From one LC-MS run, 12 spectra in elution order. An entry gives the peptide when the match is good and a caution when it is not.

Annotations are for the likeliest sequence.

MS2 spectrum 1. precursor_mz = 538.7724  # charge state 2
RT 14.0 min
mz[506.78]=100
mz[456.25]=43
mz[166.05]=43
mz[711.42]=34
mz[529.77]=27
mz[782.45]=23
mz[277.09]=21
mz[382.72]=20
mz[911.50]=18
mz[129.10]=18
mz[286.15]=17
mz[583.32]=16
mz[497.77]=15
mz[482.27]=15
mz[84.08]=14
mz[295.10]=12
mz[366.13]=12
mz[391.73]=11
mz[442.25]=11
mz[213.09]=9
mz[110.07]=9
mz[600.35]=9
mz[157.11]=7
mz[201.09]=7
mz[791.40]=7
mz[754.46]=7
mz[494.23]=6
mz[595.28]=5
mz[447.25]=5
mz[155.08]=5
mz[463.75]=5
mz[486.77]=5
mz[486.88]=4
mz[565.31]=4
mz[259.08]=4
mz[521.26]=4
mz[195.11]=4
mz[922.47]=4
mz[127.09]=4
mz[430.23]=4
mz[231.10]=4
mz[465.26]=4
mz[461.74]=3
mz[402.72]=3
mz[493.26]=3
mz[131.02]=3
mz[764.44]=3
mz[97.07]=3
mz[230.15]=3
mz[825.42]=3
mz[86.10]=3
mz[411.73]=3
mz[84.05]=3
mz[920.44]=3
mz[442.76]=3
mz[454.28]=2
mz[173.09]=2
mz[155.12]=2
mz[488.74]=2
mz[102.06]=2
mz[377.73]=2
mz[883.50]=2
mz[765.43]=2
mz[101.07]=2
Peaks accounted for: immonium E-H2O 84.05, immonium K-NH3 84.08, immonium E 102.06, y1 166.05, AE-CO internal 173.09, AE internal 201.09, TK internal 230.15, y2-CH4SO 231.10, y2-H2O 277.09, b2 286.15, y2 295.10, y3 366.13, b7-H2O 2+ 382.72, b7 2+ 391.73, y4-CH4SO 430.23, b8-H2O 2+ 447.25, a4 454.28, b8 2+ 456.25, b4 482.27, y4 494.23, parent-CH4SO 2+ 506.78, parent-H2O 2+ 529.77, b5-H2O 565.31, b5 583.32, y5 595.28, b6 711.42, a7 754.46, b7-H2O 764.44, b7-NH3 765.43, b7 782.45, y7 791.40, a8 883.50, b8 911.50, y8 920.44
Leading candidate: REPVTKAEM[Oxidation] - 0.99

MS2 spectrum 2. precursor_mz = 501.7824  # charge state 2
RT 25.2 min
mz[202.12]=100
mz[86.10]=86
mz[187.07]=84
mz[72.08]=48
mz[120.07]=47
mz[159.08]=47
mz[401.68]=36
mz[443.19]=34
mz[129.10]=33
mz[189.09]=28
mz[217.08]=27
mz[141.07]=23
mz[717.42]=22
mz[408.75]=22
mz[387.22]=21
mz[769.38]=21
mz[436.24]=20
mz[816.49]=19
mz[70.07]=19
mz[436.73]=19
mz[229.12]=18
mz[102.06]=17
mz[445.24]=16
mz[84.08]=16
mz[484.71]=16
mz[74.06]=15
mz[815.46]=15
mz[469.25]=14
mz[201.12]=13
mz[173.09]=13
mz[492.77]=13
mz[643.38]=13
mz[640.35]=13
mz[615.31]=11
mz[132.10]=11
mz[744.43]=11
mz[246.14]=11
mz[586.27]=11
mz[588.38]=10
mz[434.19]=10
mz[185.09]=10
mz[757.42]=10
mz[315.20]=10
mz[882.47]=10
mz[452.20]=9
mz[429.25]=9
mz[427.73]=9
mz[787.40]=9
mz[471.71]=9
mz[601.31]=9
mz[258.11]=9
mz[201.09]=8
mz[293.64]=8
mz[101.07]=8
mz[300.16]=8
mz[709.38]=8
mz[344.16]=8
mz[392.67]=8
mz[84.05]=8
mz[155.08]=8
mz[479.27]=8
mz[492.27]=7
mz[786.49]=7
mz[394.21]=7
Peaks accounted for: immonium V 72.08, immonium T 74.06, immonium E-H2O 84.05, immonium K-NH3 84.08, immonium L/I 86.10, immonium E 102.06, y1 132.10, a2 159.08, b2 187.07, y7 2+ 408.75, b8 2+ 436.24, y5 588.38, y6 717.42
Leading candidate: GEVETRKAL - 0.70 or anything else - 0.30

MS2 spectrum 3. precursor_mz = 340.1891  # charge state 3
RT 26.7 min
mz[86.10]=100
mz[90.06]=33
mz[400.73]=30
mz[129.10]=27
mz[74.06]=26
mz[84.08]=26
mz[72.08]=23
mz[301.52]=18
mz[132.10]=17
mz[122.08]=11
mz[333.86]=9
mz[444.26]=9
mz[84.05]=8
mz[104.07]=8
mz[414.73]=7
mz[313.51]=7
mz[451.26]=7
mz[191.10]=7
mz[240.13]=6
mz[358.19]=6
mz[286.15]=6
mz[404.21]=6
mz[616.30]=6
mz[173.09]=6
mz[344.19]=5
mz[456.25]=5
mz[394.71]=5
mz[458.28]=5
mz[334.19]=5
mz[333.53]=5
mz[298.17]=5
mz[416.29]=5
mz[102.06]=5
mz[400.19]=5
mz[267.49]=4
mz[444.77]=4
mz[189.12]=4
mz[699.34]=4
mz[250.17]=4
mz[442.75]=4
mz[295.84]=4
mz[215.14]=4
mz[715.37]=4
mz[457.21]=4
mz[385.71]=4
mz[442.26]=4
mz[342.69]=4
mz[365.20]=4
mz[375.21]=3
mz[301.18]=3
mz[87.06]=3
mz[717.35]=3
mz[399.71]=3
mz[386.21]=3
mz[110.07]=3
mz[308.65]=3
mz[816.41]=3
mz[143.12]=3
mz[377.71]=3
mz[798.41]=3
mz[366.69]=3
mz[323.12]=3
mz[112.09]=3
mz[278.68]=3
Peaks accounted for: immonium V 72.08, immonium T 74.06, immonium E-H2O 84.05, immonium K-NH3 84.08, immonium L/I 86.10, y1 90.06, immonium E 102.06, immonium R-NH3 112.09, y2-H2O 173.09, y2 191.10, b5 2+ 308.65, parent-H2O 3+ 334.19, b6 2+ 358.19, b7 2+ 414.73, b8-H2O 2+ 456.25, b5 616.30, b6 715.37
Leading candidate: SERKDVLTA - 0.95

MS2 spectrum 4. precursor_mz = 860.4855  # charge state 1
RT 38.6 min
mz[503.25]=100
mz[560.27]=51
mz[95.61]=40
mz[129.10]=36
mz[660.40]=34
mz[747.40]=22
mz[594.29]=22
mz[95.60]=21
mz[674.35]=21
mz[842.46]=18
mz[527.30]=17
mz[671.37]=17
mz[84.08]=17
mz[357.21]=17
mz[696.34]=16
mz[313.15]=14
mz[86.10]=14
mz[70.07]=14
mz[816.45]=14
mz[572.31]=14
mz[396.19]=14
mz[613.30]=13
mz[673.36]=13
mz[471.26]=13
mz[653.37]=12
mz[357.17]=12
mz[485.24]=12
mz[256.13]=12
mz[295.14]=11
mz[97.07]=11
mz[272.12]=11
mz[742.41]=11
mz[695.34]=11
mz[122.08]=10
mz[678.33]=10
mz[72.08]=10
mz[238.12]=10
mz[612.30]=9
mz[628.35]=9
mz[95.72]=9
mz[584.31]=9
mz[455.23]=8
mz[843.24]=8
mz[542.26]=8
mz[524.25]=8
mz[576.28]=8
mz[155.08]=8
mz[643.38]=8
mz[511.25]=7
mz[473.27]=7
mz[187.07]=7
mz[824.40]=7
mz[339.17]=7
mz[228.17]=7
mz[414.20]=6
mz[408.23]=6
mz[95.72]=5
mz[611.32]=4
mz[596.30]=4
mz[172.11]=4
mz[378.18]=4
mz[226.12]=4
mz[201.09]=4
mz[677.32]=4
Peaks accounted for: immonium V 72.08, immonium L/I 86.10, b2 201.09, b3 272.12, y4-NH3 473.27, b5 527.30, b6-NH3 611.32, b6 628.35, y6-NH3 643.38, y6 660.40
Leading candidate: AEAVRTTL - 0.98
Another precursor seems to contribute: GELGPGTTGA (1+, m/z 859.42): b2 187.07, y6 503.25, b6 511.25, y7 560.27, b7 612.30, y8 673.36

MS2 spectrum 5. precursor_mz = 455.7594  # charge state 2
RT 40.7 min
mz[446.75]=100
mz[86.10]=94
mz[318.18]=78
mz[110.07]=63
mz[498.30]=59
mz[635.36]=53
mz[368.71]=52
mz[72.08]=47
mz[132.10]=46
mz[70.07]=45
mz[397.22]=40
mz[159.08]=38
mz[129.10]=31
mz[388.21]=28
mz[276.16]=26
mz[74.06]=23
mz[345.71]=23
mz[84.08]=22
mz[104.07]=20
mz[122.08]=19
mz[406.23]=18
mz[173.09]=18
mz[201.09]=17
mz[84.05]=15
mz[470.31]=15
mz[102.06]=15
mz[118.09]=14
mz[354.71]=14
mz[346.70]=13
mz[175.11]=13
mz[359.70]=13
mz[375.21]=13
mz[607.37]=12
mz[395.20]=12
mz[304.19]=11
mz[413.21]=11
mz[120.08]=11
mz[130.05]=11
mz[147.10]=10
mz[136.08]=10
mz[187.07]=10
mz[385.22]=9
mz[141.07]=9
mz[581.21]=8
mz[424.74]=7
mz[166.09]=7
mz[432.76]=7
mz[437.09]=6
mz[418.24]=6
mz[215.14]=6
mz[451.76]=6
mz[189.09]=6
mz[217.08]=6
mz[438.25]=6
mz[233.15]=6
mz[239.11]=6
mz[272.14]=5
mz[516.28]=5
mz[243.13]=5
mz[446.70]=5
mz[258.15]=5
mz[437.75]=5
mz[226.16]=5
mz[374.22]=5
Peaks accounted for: immonium V 72.08, immonium T 74.06, immonium L/I 86.10, immonium H 110.07, y1 118.09, TG-H2O internal 141.07, TG internal 159.08, y2 175.11, HT internal 239.11, y3-H2O 258.15, b2 272.14, y3 276.16, b5 2+ 318.18, b6-H2O 2+ 359.70, b6 2+ 368.71, b3 385.22, b7-H2O 2+ 388.21, y4-H2O 395.20, b7 2+ 397.22, y4 413.21, parent-H2O 2+ 446.75, a4 470.31, b4 498.30, a5 607.37, b5 635.36
Leading candidate: RDLIHTGV - 0.99

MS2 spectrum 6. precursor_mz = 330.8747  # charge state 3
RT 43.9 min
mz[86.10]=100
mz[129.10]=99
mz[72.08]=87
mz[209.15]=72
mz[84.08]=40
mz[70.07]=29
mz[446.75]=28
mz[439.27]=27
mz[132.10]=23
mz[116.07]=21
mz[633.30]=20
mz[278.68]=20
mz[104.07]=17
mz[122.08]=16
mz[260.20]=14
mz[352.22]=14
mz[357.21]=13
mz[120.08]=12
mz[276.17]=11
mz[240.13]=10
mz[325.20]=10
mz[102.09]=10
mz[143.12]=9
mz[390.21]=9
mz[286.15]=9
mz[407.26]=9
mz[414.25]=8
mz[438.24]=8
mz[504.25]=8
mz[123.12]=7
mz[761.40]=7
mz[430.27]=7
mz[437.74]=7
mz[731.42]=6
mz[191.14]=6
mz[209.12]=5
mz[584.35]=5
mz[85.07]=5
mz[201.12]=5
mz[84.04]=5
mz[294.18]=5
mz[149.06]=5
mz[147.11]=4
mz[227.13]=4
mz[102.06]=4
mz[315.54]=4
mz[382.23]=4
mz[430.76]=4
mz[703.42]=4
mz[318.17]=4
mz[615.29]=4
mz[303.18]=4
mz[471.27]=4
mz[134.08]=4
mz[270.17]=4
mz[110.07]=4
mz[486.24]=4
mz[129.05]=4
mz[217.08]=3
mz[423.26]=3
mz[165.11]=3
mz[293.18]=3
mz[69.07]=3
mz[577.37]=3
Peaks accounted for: immonium E-H2O 84.04, immonium K-NH3 84.08, immonium L/I 86.10, immonium E 102.06, immonium F 120.08, y1 132.10, b4-H2O 2+ 227.13, y2 260.20, b2 286.15, parent-NH3 3+ 325.20, y3 407.26, b3 414.25, b4 471.27, y5 577.37, b5 584.35, a6 703.42, b6 731.42
Leading candidate: REKGIFKL - 0.99

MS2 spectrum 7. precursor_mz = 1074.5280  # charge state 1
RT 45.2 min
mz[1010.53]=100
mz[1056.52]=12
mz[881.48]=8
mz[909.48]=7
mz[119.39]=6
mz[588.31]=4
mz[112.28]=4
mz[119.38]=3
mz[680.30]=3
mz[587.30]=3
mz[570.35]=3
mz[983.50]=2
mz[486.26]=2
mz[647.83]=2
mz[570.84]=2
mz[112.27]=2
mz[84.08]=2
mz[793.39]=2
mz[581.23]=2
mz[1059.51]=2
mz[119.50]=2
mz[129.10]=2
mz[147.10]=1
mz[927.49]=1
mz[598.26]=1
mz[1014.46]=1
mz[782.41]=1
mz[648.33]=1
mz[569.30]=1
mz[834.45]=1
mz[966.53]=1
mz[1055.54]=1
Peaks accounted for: b5-NH3 581.23, b5 598.26, b6-NH3 680.30, b7-NH3 793.39, y7 834.45, a8 881.48, b8 909.48, parent-CH4SO 1010.53, parent-H2O 1056.52
Leading candidate: [Gln->pyro-Glu]-QENSRVIVM[Oxidation] - 0.90

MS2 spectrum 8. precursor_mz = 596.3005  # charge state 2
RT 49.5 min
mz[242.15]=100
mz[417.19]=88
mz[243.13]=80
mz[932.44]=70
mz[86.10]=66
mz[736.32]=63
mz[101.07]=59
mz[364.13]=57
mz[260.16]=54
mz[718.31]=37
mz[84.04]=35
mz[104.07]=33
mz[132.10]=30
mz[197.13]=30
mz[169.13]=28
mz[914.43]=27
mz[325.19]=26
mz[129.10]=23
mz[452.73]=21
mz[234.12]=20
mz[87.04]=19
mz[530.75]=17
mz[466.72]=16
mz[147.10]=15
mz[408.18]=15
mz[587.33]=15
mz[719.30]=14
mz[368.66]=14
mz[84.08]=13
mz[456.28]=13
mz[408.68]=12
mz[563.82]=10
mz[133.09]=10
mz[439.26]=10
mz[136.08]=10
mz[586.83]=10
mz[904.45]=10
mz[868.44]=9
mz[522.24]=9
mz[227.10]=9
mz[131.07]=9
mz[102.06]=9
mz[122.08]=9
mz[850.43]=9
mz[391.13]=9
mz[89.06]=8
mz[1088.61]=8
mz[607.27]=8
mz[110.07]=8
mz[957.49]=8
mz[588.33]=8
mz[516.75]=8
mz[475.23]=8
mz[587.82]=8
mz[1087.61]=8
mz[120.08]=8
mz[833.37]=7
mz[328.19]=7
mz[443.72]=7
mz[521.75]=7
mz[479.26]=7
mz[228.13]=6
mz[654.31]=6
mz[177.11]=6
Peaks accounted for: no ion series assigned
Leading candidate: not identified

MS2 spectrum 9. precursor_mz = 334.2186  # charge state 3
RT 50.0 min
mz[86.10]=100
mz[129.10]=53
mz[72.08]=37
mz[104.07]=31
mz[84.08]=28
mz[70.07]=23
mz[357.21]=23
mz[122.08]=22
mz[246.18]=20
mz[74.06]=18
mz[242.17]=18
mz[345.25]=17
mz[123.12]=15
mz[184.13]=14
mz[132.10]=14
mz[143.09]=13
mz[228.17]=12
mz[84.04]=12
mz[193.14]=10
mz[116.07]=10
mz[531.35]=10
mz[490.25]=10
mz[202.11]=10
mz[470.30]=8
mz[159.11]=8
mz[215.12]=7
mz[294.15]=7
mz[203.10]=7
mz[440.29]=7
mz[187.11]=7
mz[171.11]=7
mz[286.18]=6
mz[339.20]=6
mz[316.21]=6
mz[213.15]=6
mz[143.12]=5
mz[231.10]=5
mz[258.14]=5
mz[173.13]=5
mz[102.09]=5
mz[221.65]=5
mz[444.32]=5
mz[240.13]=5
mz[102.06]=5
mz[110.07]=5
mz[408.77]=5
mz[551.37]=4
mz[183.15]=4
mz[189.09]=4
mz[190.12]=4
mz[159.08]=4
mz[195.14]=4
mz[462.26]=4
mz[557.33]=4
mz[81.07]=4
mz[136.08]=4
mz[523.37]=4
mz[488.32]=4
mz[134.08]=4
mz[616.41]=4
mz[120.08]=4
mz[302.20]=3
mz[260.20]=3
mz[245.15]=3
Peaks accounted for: immonium V 72.08, immonium E-H2O 84.04, immonium K-NH3 84.08, immonium L/I 86.10, immonium E 102.06, y3 2+ 173.13, y2-H2O 228.17, b2-H2O 240.13, y2 246.18, b2 258.14, SVV internal 286.18, b3-H2O 339.20, y3 345.25, b3 357.21, y4 444.32, b4 470.30, y5 531.35, b5 557.33
Leading candidate: KEVISVVKV - 0.99

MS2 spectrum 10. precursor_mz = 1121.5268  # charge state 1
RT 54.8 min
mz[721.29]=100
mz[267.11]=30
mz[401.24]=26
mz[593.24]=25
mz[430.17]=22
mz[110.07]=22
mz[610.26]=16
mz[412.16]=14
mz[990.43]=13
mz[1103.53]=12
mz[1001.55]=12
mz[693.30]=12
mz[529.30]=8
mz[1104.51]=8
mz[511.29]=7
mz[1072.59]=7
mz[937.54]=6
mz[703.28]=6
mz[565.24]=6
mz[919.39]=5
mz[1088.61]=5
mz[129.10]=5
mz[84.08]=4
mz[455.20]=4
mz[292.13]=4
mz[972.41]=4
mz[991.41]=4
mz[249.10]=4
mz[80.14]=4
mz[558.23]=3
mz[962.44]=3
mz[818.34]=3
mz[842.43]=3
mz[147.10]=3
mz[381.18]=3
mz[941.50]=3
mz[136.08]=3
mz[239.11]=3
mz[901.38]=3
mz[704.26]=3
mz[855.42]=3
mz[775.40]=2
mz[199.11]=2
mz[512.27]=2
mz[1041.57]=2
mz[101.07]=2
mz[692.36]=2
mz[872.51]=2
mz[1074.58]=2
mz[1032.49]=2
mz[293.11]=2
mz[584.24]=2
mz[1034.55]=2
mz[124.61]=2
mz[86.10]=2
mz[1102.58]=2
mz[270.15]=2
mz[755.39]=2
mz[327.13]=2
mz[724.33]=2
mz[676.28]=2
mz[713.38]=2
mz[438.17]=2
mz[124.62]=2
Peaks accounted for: immonium L/I 86.10, immonium Q 101.07, immonium H 110.07, immonium Y 136.08, PT internal 199.11, a2 239.11, b2 267.11, PTA internal 270.15, YQ internal 292.13, EY internal 293.11, YY internal 327.13, y4 401.24, b3 430.17, YYQ internal 455.20, y5-H2O 511.29, y5-NH3 512.27, y5 529.30, a4 565.24, EYYQ internal 584.24, b4 593.24, y6 692.36, a5 693.30, b5-H2O 703.28, b5 721.29, b6 818.34, y7 855.42, b7-H2O 901.38, b7 919.39, a8 962.44, b8 990.43
Leading candidate: HEYYQPTAL - 0.99

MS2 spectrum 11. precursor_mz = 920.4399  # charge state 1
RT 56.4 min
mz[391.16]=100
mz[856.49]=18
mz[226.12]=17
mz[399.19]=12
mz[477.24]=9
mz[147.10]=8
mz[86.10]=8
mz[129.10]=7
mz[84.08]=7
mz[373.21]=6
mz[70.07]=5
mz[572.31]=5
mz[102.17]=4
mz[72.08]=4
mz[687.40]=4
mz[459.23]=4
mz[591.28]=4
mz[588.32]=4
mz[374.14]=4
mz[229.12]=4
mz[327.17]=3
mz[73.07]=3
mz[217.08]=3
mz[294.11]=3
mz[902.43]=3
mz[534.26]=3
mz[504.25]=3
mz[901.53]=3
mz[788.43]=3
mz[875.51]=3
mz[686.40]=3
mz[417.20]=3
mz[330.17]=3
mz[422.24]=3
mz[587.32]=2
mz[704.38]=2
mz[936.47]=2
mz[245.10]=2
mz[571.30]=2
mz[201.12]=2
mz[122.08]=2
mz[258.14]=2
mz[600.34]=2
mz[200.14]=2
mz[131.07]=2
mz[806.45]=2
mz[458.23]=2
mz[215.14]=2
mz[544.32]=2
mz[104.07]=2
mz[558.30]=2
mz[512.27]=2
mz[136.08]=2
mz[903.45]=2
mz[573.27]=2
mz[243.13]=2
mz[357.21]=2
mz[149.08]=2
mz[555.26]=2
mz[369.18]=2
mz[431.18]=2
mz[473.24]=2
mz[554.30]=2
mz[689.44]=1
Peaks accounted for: immonium P 70.07, immonium L/I 86.10, LS internal 201.12, b2 217.08, PQ internal 226.12, DL internal 229.12, y2 294.11, y3-CH4SO 327.17, b3 330.17, y3 391.16, b4-H2O 399.19, b4 417.20, y4 504.25, b5-H2O 512.27, y5-H2O 573.27, y5 591.28, parent-H2O 902.43
Leading candidate: TDLSIPQM[Oxidation] - 0.99

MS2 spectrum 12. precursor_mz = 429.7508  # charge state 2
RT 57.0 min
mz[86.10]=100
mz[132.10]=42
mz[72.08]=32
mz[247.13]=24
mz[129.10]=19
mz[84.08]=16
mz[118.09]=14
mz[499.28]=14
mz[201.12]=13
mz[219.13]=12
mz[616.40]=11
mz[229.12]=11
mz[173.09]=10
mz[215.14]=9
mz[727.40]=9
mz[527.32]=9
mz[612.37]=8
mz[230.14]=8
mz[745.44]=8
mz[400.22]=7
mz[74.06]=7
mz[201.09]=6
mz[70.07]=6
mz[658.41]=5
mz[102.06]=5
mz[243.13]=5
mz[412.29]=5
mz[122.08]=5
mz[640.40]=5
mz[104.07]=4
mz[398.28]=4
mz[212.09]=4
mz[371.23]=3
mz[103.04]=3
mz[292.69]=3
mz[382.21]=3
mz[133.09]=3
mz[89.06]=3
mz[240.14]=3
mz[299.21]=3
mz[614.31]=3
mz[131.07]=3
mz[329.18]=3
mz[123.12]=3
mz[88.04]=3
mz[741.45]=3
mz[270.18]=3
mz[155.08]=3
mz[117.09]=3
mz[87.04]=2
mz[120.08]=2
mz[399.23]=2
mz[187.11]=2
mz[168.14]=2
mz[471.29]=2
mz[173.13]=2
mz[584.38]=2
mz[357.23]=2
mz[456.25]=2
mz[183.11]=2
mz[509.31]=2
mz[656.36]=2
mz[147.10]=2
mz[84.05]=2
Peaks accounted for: immonium V 72.08, immonium E-H2O 84.05, immonium K-NH3 84.08, immonium L/I 86.10, immonium D 88.04, immonium E 102.06, y1 132.10, a2 173.09, b2 201.09, y2-H2O 229.12, y2 247.13, KAV internal 299.21, b3 329.18, b4-H2O 382.21, AVID internal 399.23, b4 400.22, KAVI internal 412.29, a5 471.29, b5 499.28, a6 584.38, b6 612.37, y6-H2O 640.40, y6 658.41, b7 727.40
Leading candidate: AEKAVIDL - 0.95
Another precursor seems to contribute: LEKLGVTV (2+, m/z 429.77): y1 118.09, y2 219.13, b2 243.13, b3 371.23, y6 616.40, b7 741.45, y7 745.44

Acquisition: Sample source (organism): Homo sapiens. Sample details: strain: HMy2.C1R transfected with HLA-B*40:02; material: B lymphoblastoid cells; extract: HLA class I-bound peptides (W6/32 immunoaffinity, acid elution). Sample preparation did not include digestion with a protease. Spectra were recorded on Q Exactive using HCD fragmentation.